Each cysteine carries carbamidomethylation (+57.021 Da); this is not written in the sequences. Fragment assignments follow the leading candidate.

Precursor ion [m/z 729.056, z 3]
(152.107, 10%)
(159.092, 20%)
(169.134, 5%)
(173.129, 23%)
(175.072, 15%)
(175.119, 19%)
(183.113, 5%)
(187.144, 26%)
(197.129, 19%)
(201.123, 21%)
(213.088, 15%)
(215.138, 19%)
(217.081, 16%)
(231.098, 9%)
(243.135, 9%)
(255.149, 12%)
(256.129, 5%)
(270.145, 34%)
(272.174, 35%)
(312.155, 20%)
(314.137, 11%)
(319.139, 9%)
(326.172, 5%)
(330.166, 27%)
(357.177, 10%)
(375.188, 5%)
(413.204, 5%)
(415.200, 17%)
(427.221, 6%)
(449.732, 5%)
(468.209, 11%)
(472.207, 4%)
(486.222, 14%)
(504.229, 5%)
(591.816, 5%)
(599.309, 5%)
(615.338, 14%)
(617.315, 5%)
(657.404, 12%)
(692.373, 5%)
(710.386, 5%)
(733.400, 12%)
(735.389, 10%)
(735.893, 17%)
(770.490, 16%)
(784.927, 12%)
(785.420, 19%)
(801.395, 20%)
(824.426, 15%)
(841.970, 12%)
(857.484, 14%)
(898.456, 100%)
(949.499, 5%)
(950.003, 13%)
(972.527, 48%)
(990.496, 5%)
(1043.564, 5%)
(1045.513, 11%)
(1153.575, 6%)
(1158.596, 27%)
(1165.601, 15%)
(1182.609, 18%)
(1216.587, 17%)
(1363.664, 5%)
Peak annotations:
175.119 y1
272.174 y2
1182.609 y11
591.816 y11^2
735.389 y14^2
784.927 y15^2
949.499 y18^2
175.072 b2
375.188 b4
504.229 b5
617.315 b6
255.149 y2-17
1165.601 y11-17
270.145 b3-18
357.177 b4-18
486.222 b5-18
599.309 b6-18
312.155 internal LSE-18
330.166 internal LSE
413.204 internal EVSP
472.207 internal PTSGE
735.893 y14^2 13C
Best hit: SSLSELVSSLPTSGEVSPRPR
Assignment confidence: 0.90
PTMs: none; Cleavages seen: 9 of 20; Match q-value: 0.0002; Observed mass: 2184.146 Da; Residues the ladder does not order: S8-L10, P11-R19

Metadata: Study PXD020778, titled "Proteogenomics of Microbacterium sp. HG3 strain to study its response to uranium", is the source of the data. The material is from Microbacterium sp. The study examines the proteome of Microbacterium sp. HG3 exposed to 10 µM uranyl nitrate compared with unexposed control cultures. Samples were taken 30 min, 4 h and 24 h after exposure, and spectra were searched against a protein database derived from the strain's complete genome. Sample conditions: strain: HG3. Digest: trypsin. Instrument of acquisition: Q Exactive HF.